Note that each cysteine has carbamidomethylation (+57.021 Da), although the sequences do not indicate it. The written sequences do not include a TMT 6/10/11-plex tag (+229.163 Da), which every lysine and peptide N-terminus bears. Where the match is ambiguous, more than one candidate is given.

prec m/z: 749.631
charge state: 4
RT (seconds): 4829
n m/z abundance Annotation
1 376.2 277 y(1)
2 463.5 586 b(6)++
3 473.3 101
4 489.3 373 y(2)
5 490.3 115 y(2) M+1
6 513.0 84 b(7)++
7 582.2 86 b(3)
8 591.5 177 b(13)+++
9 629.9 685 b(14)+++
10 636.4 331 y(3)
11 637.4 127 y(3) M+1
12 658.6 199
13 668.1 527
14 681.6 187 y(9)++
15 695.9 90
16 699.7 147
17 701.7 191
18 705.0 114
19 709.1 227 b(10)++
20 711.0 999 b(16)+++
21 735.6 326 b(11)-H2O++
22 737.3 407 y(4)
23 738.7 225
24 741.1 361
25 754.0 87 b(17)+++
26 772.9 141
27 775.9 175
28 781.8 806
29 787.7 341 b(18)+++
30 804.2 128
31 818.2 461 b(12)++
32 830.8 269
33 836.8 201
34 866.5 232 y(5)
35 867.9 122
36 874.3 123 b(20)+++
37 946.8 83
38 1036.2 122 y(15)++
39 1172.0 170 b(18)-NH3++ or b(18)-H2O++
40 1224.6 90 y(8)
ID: VRPEVDVMCTAFHDNEETFLK
Confidence in the match: 99%
PTMs: only the fixed ones; Share of listed intensity explained: 63%; Bond coverage: 12 of 20; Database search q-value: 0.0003; Source protein: Albumin (ALB, P02768); Species: Homo sapiens; Precursor neutral mass: 2994.495 Da; Cleavage: one end was not made by the enzyme

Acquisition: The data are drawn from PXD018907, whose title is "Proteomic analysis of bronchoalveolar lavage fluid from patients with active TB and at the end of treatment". The sample is from Homo sapiens. Exploratory study of the host proteome in bronchoalveolar lavage fluid supernatant from tuberculosis patients, comparing active pretreatment TB cases with clinically cured patients at the end of standard 6-month therapy (one of whom later relapsed). All ten patient samples were multiplexed in a single TMT 10-plex set and fractionated into 10 fractions before LC-MS. Sample conditions: material: bronchoalveolar lavage fluid supernatant; mixed groups: active TB pretreatment and end of treatment in one TMT set; extract: albumin and IgG depleted, C18 StageTip fractionated peptides; fraction: fraction 5. Cleavage enzyme: trypsin. The fragmentation method was CID, and the measurements were made on Orbitrap Fusion Lumos. Expect fragment mass errors of up to 0.5 m/z.